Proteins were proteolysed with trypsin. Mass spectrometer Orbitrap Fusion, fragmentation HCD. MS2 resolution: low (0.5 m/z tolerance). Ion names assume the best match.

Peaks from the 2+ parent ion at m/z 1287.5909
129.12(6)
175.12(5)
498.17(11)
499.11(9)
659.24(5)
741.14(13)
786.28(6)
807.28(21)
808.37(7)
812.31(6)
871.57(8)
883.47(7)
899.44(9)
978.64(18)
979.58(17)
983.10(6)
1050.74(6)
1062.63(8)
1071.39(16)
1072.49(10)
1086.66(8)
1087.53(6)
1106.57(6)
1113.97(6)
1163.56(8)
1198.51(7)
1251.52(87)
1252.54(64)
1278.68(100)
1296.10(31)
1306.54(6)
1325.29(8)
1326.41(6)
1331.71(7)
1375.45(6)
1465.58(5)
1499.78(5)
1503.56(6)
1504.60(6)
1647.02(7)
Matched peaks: y4 at 498.17, y6 at 741.14, y7 at 812.31, y8 at 883.47, y12 at 1375.45, y13 at 1503.56, b6 at 786.28, b7 at 899.44, b9 at 1071.39, y1-H2O at 129.12, precursor-H2O^2+ at 1278.68, b9 13C at 1072.49, y13 13C at 1504.60
Match: NRMQQQLGDQYSELAANEGYMK
Conf.: high, 90%
Molecular formula: C107H168N32O38S2 | Monoisotopic mass: 2573.1639 Da | Mass error: +1.3 ppm | Bonds covered: 8 of 21 | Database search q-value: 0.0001